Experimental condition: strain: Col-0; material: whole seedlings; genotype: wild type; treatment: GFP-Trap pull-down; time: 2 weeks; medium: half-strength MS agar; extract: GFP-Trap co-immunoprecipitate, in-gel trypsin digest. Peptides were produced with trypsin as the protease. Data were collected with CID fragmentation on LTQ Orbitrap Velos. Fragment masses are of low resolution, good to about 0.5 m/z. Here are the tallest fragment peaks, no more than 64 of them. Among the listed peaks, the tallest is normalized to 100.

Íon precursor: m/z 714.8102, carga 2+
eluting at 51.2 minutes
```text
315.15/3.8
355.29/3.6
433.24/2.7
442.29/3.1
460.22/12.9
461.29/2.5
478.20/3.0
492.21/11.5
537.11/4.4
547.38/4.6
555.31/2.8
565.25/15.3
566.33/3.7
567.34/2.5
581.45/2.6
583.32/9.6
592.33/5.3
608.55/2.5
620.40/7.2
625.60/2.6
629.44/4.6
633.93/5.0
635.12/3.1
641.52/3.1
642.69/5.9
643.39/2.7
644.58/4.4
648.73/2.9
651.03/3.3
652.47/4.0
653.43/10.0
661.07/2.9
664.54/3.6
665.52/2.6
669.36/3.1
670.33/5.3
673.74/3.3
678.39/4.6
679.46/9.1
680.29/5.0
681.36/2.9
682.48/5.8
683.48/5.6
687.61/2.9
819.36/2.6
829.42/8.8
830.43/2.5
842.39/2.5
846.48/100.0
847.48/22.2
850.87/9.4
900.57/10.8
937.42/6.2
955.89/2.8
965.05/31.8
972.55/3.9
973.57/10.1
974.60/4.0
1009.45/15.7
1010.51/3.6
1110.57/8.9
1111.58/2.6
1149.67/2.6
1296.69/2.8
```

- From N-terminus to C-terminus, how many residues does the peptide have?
  Length: 12 residues.

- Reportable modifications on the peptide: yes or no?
  Yes, the peptide is modified: propionamide on C3.

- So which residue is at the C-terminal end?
  Asparagine [N].

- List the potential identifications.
  SGC(pam)TYPEKPDFN, probability 0.90

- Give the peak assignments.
  846.48 [y_7], 847.48 [y_7 isotope], 1009.45 [y_8], 565.25 [b_5-H2O], 460.22 [b_8-H2O^2+], 492.21 [y_4], 583.32 [b_5], 1110.57 [y_9], 829.42 [y_7-NH3], 620.40 [y_5], 937.42 [b_8], 680.29 [b_6], 566.33 [b_5-H2O isotope], 1010.51 [y_8 isotope], 681.36 [b_6 isotope], 555.31 [a_5], 1296.69 [b_11], 1111.58 [y_9 isotope], 1149.67 [b_10], 830.43 [y_7-NH3 isotope]

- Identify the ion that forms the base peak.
  For m/z 846.48, the assignment is y_7: the last 7 residues (PEKPDFN), charge 1+.

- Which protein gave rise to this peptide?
  Adenosine kinase 1 (ADK1, Q9SF85), residues 333 to 344; number of other genes with the same peptide: 6.